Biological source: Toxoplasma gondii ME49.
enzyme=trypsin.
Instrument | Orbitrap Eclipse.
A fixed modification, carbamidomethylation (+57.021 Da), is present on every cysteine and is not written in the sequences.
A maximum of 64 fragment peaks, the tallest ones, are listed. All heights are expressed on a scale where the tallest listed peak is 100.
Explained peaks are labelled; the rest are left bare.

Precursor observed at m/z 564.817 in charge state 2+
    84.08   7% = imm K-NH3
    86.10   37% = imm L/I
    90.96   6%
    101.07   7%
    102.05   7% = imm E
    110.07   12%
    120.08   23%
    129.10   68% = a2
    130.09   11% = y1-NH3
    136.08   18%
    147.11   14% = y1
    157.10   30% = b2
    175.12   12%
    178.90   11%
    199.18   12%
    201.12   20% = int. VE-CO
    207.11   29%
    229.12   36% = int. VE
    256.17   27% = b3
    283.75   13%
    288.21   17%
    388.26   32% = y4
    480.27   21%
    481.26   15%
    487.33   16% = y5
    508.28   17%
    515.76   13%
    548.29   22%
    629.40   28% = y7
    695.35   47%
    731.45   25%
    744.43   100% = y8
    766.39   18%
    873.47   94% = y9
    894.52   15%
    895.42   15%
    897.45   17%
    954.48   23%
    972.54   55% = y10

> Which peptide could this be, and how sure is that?
1. GVVEDAAVGALK (prob. 0.99)